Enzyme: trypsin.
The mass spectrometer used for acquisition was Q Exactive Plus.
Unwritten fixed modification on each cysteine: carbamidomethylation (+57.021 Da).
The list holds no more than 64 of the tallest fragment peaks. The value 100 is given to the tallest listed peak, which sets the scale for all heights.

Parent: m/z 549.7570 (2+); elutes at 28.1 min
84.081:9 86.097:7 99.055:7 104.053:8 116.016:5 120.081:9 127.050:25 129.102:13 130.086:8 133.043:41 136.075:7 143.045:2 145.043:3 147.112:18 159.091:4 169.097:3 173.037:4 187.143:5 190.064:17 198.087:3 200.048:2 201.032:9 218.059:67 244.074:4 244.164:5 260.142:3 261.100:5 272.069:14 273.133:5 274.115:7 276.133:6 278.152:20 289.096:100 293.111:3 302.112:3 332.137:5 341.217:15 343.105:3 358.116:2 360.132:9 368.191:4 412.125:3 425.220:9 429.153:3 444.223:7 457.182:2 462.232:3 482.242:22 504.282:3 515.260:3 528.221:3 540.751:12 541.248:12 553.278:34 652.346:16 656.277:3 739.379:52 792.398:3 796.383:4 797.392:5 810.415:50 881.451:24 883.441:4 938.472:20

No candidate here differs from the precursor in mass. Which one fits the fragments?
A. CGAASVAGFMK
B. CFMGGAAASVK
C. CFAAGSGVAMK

A, that is, CGAASVAGFMK. The b and y ions that match come to 13 for A, 2 for B and 3 for C.

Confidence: very strong, 99%
Fragment annotation: 84.081 [K-NH3 immonium]; 104.053 [M immonium]; 120.081 [F immonium]; 129.102 [y1-H2O]; 130.086 [y1-NH3]; 133.043 [a1]; 147.112 [y1]; 190.064 [a2]; 200.048 [b2-H2O]; 218.059 [b2]; 260.142 [y2-H2O]; 261.100 [a3]; 276.133 [internal AGF]; 278.152 [y2]; 289.096 [b3]; 332.137 [a4]; 360.132 [b4]; 425.220 [y3]; 429.153 [b5-H2O]; 482.242 [y4]; 528.221 [b6-H2O]; 540.751 [precursor-H2O 2+]; 541.248 [precursor-H2O 2+ 13C]; 553.278 [y5]; 652.346 [y6]; 656.277 [b8-H2O]; 739.379 [y7]; 792.398 [y8-H2O]; 810.415 [y8]; 881.451 [y9]; 938.472 [y10]